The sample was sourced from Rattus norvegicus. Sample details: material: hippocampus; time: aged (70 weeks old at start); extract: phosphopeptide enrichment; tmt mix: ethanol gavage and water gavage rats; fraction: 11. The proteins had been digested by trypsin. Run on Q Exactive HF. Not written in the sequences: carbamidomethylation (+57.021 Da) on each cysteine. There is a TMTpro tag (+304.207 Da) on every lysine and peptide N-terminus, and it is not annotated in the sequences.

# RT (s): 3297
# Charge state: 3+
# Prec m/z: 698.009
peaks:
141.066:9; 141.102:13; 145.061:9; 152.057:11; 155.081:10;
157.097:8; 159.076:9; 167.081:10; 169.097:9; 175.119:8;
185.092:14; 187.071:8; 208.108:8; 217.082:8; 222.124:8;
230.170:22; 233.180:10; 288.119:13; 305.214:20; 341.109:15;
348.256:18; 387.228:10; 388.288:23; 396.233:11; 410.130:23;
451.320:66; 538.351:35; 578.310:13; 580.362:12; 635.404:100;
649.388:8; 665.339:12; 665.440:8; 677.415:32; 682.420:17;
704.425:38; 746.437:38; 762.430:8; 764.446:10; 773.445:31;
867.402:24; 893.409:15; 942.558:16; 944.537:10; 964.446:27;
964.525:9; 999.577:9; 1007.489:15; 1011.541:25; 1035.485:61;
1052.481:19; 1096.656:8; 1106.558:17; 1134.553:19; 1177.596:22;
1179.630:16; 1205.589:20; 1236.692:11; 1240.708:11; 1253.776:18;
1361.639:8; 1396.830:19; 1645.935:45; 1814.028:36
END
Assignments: y1 451.320, y2 580.362, y3 677.415, b3 578.310, b4 665.339, b6 867.402, b8 1052.481, y4-H3PO4 746.437, y6-H3PO4 942.558, y7-H3PO4 999.577, tag ion 305.214
Top candidate: SDASSDQGPVS(ph)PEK
Match confidence: confident
Other possibilities: none close
Monoisotopic mass: 2091.0018 Da; Share of listed intensity explained: 22%; Bond coverage: 7 of 13; Source protein: Bridge-like lipid transfer protein family member 3A (Bltp3a, A0A8I5ZTR4); Residues: 916-929; Precursor neutral mass: 2091.005 Da; Order not shown by the fragments: S1-A3, S5-D6, Q7-G8, P9-S11